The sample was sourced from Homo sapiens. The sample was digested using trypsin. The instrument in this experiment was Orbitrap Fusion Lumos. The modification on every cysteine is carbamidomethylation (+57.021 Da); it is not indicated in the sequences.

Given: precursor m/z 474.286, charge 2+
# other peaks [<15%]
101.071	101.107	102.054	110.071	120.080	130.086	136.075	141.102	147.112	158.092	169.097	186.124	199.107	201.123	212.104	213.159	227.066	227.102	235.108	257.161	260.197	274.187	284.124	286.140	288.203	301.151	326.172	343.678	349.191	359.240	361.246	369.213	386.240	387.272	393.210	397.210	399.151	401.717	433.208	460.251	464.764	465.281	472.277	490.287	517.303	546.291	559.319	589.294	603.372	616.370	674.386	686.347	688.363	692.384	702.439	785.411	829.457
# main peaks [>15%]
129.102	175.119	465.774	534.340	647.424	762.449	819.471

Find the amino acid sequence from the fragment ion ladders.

The precursor is at m/z 474.286, its charge is 2+, and its neutral mass is 946.557 Da.

y-ion series, C-terminus onward, starting at 19.018 (water plus a proton):
y1 175.119: +156.101 = R
y2 274.187: +99.068 = V
y3 387.272: +113.085 = L/I
y4 534.340: +147.068 = F
y5 647.424: +113.084 = L/I
y6 762.449: +115.025 = D
y7 819.471: +57.022 = G
Last y -> MH+ (whole peptide): 128.09 = K

Take a proton (1.007) as the start and read the b series from the N-terminus:
b2 186.124: +185.117 = possibly G + K (order not shown)
b3 301.151: +115.027 = D
b(n) 674.386: +373.235 = a stretch of undetermined residues
Gap from the last b ion to MH+ - H2O: 255.17 = possibly R + V (order not shown)

The matching sequence is KGDIFLVR, which has a calculated mass of 946.560 Da. These steps cannot tell L from I.

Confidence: 99%
Peak annotations: y1 175.119, y2 274.187, y3 387.272, y4 534.340, y5 647.424, y6 762.449, y7 819.471, b2 186.124, b3 301.151, b6 674.386, y1-NH3 158.092, y2-NH3 257.161, b2-NH3 169.097, b3-NH3 284.124, b4-NH3 397.210, b4-NH3^2 199.107, a1 101.107, p-H2O^2 465.281, p-NH3^2 465.774, int(LV) 213.159, int(GDI) 286.140, int(GDIF) 433.208, imm F 120.080